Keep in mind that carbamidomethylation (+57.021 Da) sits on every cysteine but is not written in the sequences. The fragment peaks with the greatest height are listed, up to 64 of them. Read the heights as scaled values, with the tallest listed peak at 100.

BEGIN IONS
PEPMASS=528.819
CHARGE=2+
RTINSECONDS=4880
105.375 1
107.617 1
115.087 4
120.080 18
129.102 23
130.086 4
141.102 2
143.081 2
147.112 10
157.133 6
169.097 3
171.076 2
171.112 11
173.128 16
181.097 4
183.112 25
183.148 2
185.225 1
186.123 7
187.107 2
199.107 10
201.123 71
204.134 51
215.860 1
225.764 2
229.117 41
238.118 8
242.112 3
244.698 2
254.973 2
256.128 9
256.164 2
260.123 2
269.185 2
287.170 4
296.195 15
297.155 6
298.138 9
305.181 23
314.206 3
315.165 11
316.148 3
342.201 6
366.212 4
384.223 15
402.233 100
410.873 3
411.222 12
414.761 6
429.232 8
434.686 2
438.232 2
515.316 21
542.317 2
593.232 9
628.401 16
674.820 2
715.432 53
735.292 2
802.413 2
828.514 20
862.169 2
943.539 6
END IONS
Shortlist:
- LDISLLPTGK (prob. 99%)
Mods: none | Elemental formula: C48H85N11O15 | Intensity explained: 78% | Cleavages seen: 9 of 9
Peaks accounted for: 147.112 (y1) | 204.134 (y2) | 305.181 (y3) | 402.233 (y4) | 515.316 (y5) | 628.401 (y6) | 715.432 (y7) | 828.514 (y8) | 414.761 (y8^2+) | 943.539 (y9) | 229.117 (b2) | 342.201 (b3) | 429.232 (b4) | 542.317 (b5) | 129.102 (y1-H2O) | 130.086 (y1-NH3) | 186.123 (y2-H2O) | 187.107 (y2-NH3) | 287.170 (y3-H2O) | 384.223 (y4-H2O) | 411.222 (b4-H2O) | 201.123 (a2) | 314.206 (a3) | 171.112 (int. PT-CO) | 181.097 (int. PT-H2O) | 199.107 (int. PT) | 238.118 (int. PTG-H2O) | 256.128 (int. PTG) | 298.138 (int. DIS-H2O) | 316.148 (int. DIS)

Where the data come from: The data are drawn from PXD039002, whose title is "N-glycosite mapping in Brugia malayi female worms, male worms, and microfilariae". The sample derives from Brugia malayi. Conditions of this sample: material: whole worms; time: adult female; treatment: PNGase F deglycosylation in 18O water; extract: total tryptic peptides (no enrichment). The sample was digested using trypsin. Mass spectrometer Q Exactive, fragmentation HCD.